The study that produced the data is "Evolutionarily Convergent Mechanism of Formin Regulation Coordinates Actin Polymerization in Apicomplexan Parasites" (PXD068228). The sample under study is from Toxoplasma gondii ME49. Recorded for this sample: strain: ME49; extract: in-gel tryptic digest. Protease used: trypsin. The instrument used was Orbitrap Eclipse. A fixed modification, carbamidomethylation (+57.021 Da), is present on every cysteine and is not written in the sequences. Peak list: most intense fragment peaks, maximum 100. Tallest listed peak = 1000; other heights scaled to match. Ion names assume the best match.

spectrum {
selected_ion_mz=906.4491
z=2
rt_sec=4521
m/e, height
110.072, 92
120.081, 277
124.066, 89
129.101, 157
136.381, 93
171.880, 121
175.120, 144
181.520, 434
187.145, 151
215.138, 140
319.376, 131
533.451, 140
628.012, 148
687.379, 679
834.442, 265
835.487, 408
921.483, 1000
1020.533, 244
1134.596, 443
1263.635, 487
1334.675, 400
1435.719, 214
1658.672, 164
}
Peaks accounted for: y1 +R at 175.120, y6 at 687.379, y7 +F at 834.442, y8 +S at 921.483, y10 +NV at 1134.596, y11 +E at 1263.635, y12 +A at 1334.675, y13 +T at 1435.719, Imm-F at 120.081
Likeliest peptide: AASFTAENVSFPQSLSR
Assignment confidence: 0.99
Could also be: n/a
PTMs: none
Share of listed intensity explained: 61%
Backbone bonds with an ion: 8 of 16
Protein's organism: Toxoplasma gondii
Precursor neutral mass: 1810.884 Da